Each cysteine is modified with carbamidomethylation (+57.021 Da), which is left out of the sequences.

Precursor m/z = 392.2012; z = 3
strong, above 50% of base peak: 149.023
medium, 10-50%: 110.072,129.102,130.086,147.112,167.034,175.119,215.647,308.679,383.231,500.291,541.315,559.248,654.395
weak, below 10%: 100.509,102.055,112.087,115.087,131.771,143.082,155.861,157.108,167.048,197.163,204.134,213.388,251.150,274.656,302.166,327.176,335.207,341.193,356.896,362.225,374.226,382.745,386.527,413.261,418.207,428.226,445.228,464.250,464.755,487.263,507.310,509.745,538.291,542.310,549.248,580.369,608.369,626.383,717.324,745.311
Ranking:
  REASDGEVRR | 95%
Modified residues: none | Elemental formula: C45H79N19O18 | Theoretical neutral mass: 1173.5850 Da | Intensity explained: 28% | Neutral mass: 1173.582 Da
Assigned peaks: E immonium at 102.055, R-NH3 immonium at 112.087, y1-H2O at 157.108, y1 at 175.119, y3++ at 215.647, y5++ at 308.679, prec-NH3+++ at 386.527, y3-NH3 at 413.261, y8++ at 445.228, y9++ at 509.745, y4-H2O at 541.315, y4-NH3 at 542.310, b5 at 559.248, b7 at 745.311

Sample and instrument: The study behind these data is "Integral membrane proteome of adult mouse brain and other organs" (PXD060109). Organism(s): Mus musculus. Sample details: genotype: wild type; material: spleen; extract: integral membrane fraction (carbonate-extracted); time: adult. Peptides were produced with trypsin as the protease.